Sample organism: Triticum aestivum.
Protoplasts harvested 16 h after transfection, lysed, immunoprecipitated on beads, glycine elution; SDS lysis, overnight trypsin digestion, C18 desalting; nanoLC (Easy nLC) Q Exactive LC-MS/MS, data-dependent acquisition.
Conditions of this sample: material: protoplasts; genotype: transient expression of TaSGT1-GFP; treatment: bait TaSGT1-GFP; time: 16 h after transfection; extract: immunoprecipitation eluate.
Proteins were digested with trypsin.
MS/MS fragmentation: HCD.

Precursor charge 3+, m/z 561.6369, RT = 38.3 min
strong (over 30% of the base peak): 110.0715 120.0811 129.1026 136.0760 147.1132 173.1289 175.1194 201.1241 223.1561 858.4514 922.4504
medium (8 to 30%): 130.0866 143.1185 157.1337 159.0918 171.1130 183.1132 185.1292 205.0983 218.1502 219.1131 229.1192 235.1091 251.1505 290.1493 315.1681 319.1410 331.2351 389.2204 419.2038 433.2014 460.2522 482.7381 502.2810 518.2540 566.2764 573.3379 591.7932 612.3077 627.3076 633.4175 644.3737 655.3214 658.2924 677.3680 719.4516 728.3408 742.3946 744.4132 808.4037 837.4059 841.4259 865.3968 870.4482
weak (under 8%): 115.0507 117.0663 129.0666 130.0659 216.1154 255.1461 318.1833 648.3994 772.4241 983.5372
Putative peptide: GSGWKPDHVAFAVLAK
ID confidence: 0.99
Molecular formula: C79H119N21O20
Calculated monoisotopic mass: 1681.8940 Da
Error: -3.1 ppm
Intensity explained: 43%
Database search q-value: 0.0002
Neutral mass: 1681.889 Da
Fragment assignments:
ion	m/z
immonium H	110.0715
y1-H2O	129.1026
immonium F	120.0811
y2-NH3	201.1241
y1	147.1132
y1-NH3	130.0866
immonium W	159.0918
b8^2+	433.2014
y2	218.1502
b8	865.3968
y7	719.4516
b10^2+	518.2540
b7	728.3408
b11^2+	591.7932
y3	331.2351
internal VAFA	389.2204
internal AFA	290.1493
b12^2+	627.3076
b9^2+	482.7381
a8	837.4059
internal VAF	318.1833
a2	117.0663